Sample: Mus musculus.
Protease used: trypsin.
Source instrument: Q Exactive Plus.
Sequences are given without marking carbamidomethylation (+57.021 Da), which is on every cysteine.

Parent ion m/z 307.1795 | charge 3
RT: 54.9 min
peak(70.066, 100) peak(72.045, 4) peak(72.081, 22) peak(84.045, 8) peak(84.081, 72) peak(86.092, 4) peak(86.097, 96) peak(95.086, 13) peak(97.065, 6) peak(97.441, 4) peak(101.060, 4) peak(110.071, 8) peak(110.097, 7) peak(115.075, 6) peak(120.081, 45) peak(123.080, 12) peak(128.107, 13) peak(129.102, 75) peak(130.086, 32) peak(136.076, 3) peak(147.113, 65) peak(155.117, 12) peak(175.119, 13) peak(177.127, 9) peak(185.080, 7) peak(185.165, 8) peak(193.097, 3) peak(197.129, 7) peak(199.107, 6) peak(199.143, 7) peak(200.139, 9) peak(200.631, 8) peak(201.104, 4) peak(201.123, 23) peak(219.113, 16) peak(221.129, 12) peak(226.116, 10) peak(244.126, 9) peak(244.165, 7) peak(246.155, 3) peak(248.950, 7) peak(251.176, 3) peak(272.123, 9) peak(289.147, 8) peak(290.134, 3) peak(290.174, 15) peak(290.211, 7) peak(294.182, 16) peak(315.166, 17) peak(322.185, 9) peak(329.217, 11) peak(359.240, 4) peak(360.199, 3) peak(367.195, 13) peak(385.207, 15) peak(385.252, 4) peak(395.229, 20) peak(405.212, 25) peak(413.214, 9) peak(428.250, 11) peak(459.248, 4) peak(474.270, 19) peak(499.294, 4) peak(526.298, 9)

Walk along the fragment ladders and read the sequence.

The precursor m/z of 307.1795 at charge 3+ translates to a neutral mass of 918.517 Da.

Reading from the C-terminal end, the y series starts at water plus a proton (19.018):
y1 147.113: +128.095 = K
y2 294.182: +147.069 = F
y3 395.229: +101.047 = T
Intact peptide (MH+) less the final y ion: 524.29 = a gap that this step does not resolve

For the b series, read from the N-terminus and start from a proton (1.007):
b2 200.139: +199.132 = a mass that would fit A + K
b3 315.166: +115.027 = D
b4 428.250: +113.084 = L/I

From b 428.250, y 395.229 and the neutral mass: 97.05 = P

Reading, N- to C-terminus: <gap 199.132>DLPTFK (unresolved stretches are given as masses). I and L are not distinguished.

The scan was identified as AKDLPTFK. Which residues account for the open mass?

199.132 = AK (calculated 199.132)
The whole peptide comes to 918.517 Da, against 918.517 measured.

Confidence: confident, 99%
Fragment ions:
Imm-P: 70.066
Imm-K-NH3: 84.081
Imm-L/I: 86.097
Imm-F: 120.081
y1-H2O: 129.102
y1-NH3: 130.086
y1: 147.113
int. PT: 199.107
b2: 200.139
y2: 294.182
b3: 315.166
y3: 395.229
b4: 428.250
y4-H2O: 474.270